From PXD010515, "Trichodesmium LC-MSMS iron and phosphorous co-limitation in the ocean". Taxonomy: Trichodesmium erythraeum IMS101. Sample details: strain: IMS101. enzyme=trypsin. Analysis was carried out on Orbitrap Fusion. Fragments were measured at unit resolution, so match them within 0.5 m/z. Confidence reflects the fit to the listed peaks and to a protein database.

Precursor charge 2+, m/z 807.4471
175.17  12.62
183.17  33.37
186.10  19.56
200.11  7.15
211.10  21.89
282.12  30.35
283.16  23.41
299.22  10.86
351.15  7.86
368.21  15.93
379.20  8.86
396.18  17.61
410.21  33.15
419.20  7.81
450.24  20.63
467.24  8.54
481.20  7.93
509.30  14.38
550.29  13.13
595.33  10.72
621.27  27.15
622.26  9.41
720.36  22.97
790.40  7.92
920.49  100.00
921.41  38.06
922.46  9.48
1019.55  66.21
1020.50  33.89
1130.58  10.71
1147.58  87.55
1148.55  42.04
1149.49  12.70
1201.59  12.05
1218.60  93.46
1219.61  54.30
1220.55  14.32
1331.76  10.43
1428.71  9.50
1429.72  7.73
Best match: ANPLAQVLSVAMMLR
P(correct): 0.99
Could also be: -
PTMs: none
Molecular formula: C70H124N20O19S2
Theoretical neutral mass: 1612.8793 Da
Precursor error: +0.2 ppm
Backbone bonds with an ion: 11 of 14
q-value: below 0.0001
Species: Trichodesmium erythraeum
Order not shown by the fragments: A1-N2, L8-S9, M13-L14
Explained peaks:
175.17  y_1 +R
419.20  y_3 +ML
550.29  y_4 +M
621.27  y_5 +A
720.36  y_6 +V
920.49  y_8 +LS
1019.55  y_9 +V
1147.58  y_10 +Q
1218.60  y_11 +A
1331.76  y_12 +L
1428.71  y_13 +P
186.10  b_2 +AN
283.16  b_3 +P
396.18  b_4 +L
467.24  b_5 +A
595.33  b_6 +Q
1130.58  y_10-17
1201.59  y_11-17
379.20  b_4-17
450.24  b_5-17
368.21  a_4
622.26  y_5 isotope
921.41  y_8 isotope
1020.50  y_9 isotope
1148.55  y_10 isotope
1219.61  y_11 isotope
1429.72  y_13 isotope